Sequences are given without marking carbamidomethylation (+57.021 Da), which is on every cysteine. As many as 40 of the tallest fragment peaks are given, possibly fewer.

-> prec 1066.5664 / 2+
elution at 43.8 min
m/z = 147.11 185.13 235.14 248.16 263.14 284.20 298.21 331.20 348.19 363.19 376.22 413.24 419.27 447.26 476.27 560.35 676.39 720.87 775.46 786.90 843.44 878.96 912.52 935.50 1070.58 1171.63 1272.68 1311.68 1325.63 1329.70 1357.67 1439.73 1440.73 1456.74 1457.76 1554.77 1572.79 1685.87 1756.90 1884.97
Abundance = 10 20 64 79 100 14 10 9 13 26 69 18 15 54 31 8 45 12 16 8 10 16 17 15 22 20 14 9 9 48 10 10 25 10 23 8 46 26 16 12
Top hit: YVLALDQGTTGTHVSILDTK 99%
Calculated monoisotopic mass: 2131.1161 Da
Bonds covered: 16 of 19
Protein match: Glycerol kinase (glpK, Q1CXI5)
Position in protein: 6-25
What each peak is: y1 at 147.11, int(LA) at 185.13, a2 at 235.14, y2 at 248.16, b2 at 263.14, int(VLA) at 284.20, int(LAL) at 298.21, y3 at 363.19, b3 at 376.22, int(LALD) at 413.24, a4 at 419.27, b4 at 447.26, y4 at 476.27, b5 at 560.35, y6 at 676.39, y14-NH3^2 at 720.87, y7 at 775.46, y15^2 at 786.90, y16^2 at 843.44, y17^2 at 878.96, y8 at 912.52, y18^2 at 935.50, y10 at 1070.58, y11 at 1171.63, y12 at 1272.68, y13-H2O at 1311.68, y13 at 1329.70, b13 at 1357.67, y14-NH3 at 1440.73, b14 at 1456.74, y14 at 1457.76, y15-H2O at 1554.77, y15 at 1572.79, y16 at 1685.87, y17 at 1756.90, b18 at 1884.97

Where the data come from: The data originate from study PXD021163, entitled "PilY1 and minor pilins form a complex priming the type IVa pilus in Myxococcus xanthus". Species: Myxococcus xanthus DK 1622. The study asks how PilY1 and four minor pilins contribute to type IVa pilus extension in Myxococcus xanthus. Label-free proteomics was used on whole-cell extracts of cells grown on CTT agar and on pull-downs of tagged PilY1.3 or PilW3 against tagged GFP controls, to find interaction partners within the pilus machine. Recorded for this sample: strain: DK1622 derivative. Cleavage enzyme: trypsin. MS/MS acquired on Q Exactive.